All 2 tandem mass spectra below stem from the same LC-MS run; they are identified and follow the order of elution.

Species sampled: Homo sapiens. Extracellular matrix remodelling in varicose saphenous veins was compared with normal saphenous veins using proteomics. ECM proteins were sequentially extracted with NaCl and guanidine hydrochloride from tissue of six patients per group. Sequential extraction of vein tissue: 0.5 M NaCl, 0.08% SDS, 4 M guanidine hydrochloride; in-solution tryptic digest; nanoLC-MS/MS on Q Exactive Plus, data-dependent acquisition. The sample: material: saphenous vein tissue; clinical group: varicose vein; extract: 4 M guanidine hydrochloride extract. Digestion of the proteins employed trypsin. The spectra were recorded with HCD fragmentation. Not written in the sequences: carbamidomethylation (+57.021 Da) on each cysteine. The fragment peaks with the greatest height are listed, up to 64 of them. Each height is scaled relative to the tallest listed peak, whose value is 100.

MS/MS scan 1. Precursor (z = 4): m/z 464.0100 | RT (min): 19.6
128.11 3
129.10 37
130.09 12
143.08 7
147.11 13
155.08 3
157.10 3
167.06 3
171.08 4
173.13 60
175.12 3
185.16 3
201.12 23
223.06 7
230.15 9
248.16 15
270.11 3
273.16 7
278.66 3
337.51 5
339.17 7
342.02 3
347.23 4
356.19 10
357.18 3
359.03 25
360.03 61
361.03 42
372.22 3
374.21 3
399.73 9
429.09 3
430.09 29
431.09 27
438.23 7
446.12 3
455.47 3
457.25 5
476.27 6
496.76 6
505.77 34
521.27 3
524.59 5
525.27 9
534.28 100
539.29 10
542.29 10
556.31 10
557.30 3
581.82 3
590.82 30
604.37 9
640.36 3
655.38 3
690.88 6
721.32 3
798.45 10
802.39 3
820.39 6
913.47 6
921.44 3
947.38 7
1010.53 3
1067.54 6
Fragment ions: 147.11: y1 +K | 248.16: y2 +T | 347.23: y3 +V | 476.27: y4 +E | 604.37: y5 +K | 798.45: y7 +GH | 399.73: y7++ | 913.47: y8 +D | 457.25: y8++ | 1010.53: y9 +P | 505.77: y9++ | 337.51: y9+++ | 1067.54: y10 +G | 534.28: y10++ | 590.82: y11++ +I | 640.36: y12++ +V | 690.88: y13++ +T | 129.10: y1-H2O | 130.09: y1-NH3 | 230.15: y2-H2O | 496.76: y9-H2O++ | 525.27: y10-H2O++ | 581.82: y11-H2O++ | 556.31: b5-H2O | 278.66: b5-H2O++ | 655.38: b6-H2O | 155.08: int. GP | 173.13: int. VT-CO | 201.12: int. VT | 270.11: int. GPD
Peptide call: (+43.01)-TVTKTVIGPDGHKEVTK (near certain)
Chemical formula: C80H137N23O27
Precursor error: +2.9 ppm
Backbone bonds with an ion: 12 of 16

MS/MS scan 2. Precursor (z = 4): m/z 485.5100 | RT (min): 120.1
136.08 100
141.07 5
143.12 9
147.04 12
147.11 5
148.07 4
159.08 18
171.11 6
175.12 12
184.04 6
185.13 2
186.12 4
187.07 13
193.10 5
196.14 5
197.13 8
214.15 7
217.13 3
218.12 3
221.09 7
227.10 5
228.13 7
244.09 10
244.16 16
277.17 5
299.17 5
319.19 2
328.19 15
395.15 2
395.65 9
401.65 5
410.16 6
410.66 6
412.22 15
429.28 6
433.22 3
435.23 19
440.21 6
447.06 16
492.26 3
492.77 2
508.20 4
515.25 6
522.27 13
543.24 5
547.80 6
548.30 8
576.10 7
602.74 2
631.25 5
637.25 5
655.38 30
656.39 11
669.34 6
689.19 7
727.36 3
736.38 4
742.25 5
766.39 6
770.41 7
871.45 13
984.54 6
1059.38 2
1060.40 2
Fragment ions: 147.11: y1 +K | 244.16: y2 +P | 429.28: y4 +GK | 655.38: y6 +PE | 328.19: y6++ | 770.41: y7 +D | 871.45: y8 +T | 984.54: y9 +I | 492.77: y9++ | 187.07: b2 +DA | 244.09: b3 +G | 543.24: b6 +EGL | 727.36: b8 +LA | 319.19: y6-H2O++ | 547.80: y10-H2O++ | 548.30: y10-NH3++ | 159.08: a2 | 515.25: a6 | 299.17: int. AVQ | 412.22: int. PEGK
Peptide call: DAGEGLLAVQITDPEGKPK selected as M+1 (very likely)
Chemical formula: C84H140N22O30
Backbone bonds with an ion: 11 of 18